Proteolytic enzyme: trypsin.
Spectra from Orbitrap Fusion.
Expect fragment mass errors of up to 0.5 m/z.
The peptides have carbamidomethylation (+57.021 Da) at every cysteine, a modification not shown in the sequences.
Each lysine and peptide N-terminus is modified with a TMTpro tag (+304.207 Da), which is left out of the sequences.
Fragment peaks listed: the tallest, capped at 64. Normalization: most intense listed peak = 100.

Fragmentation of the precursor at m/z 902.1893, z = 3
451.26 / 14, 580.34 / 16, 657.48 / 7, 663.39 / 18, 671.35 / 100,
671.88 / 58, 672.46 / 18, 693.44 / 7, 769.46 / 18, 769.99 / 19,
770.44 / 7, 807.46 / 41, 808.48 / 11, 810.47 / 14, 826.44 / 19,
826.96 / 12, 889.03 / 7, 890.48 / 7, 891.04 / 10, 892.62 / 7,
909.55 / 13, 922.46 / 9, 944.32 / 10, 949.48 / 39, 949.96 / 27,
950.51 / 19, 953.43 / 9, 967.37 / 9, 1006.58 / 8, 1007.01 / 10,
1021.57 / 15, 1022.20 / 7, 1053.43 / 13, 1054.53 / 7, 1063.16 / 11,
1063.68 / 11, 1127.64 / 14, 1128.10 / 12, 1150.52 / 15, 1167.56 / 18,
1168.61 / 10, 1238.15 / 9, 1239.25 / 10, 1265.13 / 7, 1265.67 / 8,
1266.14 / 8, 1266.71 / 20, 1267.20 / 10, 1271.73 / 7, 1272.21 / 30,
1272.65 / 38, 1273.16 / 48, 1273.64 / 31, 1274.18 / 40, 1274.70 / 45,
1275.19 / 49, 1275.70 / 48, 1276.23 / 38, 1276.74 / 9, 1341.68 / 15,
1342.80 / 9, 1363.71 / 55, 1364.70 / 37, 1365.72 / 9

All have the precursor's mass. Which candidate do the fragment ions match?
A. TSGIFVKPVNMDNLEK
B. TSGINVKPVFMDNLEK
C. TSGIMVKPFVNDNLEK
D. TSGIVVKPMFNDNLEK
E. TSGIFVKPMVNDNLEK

Answer: A

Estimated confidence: 0.99
Assigned peaks:
| m/z | ion |
|---|---|
| 451.26 | y1 |
| 580.34 | y2 |
| 663.39 | b4 |
| 671.35 | b7^2 |
| 693.44 | y3 |
| 769.46 | b9^2 |
| 807.46 | y4 |
| 808.48 | y4 iso1 |
| 810.47 | b5 |
| 826.44 | b10^2 |
| 909.55 | b6 |
| 922.46 | y5 |
| 949.48 | b12^2 |
| 1007.01 | b13^2 |
| 1021.57 | y12^2 |
| 1053.43 | y6 |
| 1054.53 | y6 iso1 |
| 1063.16 | b14^2 |
| 1127.64 | b15^2 |
| 1150.52 | y7-NH3 or y15^2 |
| 1167.56 | y7 |
| 1168.61 | y7 iso1 |
| 1266.71 | y8 |
| 1341.68 | b7 |
| 1342.80 | b7 iso1 |
| 1363.71 | y9 |
| 1364.70 | y9 iso1 |